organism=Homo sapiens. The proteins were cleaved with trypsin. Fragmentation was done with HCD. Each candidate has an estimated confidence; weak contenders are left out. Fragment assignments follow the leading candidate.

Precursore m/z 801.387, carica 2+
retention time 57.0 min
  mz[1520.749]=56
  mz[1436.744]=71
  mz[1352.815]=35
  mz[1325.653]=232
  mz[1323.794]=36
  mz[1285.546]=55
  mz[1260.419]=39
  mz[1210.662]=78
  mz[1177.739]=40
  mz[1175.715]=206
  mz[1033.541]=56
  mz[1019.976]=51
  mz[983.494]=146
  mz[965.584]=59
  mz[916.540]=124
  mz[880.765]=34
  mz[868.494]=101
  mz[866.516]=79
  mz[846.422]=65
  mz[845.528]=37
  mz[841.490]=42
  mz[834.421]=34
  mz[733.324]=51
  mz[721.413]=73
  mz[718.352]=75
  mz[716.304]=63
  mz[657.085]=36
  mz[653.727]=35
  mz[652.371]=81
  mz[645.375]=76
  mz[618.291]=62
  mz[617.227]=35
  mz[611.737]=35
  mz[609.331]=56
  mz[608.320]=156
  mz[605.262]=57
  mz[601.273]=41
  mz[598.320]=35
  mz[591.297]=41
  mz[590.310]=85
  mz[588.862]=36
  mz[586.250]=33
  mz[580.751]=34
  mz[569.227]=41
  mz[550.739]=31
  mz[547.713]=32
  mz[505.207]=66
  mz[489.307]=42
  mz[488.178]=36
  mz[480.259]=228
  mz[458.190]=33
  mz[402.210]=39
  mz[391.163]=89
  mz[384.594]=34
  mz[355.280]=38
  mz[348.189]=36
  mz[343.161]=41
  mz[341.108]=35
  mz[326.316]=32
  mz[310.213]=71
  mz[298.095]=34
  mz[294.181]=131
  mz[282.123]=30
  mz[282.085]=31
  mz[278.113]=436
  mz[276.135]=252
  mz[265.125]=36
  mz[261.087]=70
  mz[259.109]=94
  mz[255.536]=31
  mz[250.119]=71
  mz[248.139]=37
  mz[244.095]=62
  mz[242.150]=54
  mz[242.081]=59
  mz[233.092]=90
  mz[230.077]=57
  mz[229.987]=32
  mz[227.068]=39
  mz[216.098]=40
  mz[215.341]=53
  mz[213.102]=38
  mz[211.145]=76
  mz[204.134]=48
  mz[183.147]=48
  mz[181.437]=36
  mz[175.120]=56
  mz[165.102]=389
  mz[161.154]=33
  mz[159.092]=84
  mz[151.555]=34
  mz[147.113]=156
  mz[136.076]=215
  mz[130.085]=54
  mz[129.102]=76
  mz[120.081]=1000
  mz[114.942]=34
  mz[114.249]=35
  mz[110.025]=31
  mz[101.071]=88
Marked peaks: 101.07: imm(Q), 120.08: imm(F), 129.10: y1-H2O+, 130.09: y1-NH3+, 147.11: y1+, 159.09: imm(W), 248.14: a2+, 259.11: b2-NH3+, 276.14: b2+, 294.18: y2+, 343.16: DNL internal, 391.16: b3+, 458.19: DNLD internal, 480.26: y3+, 488.18: b4-NH3+, 505.21: b4+, 590.31: y4-H2O+, 591.30: y4-NH3+, 601.27: b5-NH3+, 608.32: y4+, 618.29: b5+, 718.35: y11-H2O++, 721.41: y5+, 733.32: b6+, 983.49: y7+, 1325.65: y10+
Proposed peptide: FQDNLDFIQWFK picked at isotope +1 (fairly high)
Molecular formula: C78H105N17O20 | Intensity explained: 42% | Protein: Microtubule-associated protein RP/EB family member 2 (MAPRE2, Q15555) | Position in protein: 144-155 | Taxon: Homo sapiens | Precursor neutral mass: 1600.759 Da (M+1 peak) | Stretches of unproven order: F1-Q2